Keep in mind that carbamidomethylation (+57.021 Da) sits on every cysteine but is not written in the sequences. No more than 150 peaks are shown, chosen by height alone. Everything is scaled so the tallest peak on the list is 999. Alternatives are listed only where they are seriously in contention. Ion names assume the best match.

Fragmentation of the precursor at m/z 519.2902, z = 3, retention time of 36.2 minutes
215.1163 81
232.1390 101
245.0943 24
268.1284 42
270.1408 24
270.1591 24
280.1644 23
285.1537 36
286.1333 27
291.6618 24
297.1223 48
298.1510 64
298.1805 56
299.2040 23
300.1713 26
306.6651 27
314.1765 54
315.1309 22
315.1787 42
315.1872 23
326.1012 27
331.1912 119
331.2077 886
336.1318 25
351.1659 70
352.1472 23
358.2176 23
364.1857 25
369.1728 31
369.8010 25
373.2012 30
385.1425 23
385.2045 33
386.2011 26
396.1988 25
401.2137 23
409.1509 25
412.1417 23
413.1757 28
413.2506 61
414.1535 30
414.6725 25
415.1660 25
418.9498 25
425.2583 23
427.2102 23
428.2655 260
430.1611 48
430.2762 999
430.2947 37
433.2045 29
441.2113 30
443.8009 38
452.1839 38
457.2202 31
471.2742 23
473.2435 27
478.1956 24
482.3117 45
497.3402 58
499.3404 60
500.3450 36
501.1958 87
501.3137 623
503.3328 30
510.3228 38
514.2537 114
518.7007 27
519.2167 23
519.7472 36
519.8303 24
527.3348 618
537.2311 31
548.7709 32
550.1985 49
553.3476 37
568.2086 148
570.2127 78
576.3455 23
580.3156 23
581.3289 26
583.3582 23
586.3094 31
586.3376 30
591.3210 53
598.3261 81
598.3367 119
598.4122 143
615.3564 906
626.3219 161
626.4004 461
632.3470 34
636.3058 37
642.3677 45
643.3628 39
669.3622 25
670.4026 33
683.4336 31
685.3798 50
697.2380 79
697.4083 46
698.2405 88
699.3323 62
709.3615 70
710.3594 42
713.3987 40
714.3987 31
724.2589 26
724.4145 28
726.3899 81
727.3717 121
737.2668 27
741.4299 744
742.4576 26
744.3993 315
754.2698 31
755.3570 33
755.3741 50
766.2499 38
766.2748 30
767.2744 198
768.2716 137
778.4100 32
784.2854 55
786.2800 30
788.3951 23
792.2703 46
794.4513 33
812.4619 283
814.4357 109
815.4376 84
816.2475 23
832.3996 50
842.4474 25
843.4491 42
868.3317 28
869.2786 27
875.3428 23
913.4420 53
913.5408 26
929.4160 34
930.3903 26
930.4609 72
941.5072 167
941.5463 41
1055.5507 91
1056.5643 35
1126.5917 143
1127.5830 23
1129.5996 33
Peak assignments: 232.1390 y2; 331.2077 y3; 430.2762 y4; 501.3137 y5; 615.3564 y6; 744.3993 y7; 930.4609 y9; 428.2655 b3; 527.3348 b4; 626.4004 b5; 741.4299 b6; 812.4619 b7; 941.5072 b8; 1055.5507 b9; 1126.5917 b10; 215.1163 y2-NH3; 413.2506 y4-NH3; 598.3261 y6-NH3; 726.3899 y7-H2O; 727.3717 y7-NH3; 364.1857 y7-NH3++; 913.4420 y9-NH3; 457.2202 y9-NH3++; 298.1510 b2-NH3; 794.4513 b7-H2O; 499.3404 a4; 285.1537 NAV internal; 300.1713 WI internal; 315.1309 AEN internal; 385.2045 VVDA internal; 500.3450 a4 iso1
Candidates:
1. KWIVVDAENAVVGR, probability 99%
Formula: C70H114N20O20 | Calculated monoisotopic mass: 1554.8518 Da | Error: -2.0 ppm | Cleavages seen: 10 of 13 | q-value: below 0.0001 | Observed mass: 1554.849 Da | Order not shown by the fragments: K1-I3, G13-R14

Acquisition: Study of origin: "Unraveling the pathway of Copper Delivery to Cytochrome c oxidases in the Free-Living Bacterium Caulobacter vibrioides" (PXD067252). Species sampled: Caulobacter vibrioides NA1000. Sample conditions: strain: NA1000; material: whole cells. Proteins were cut into peptides with trypsin. Measured on timsTOF Pro.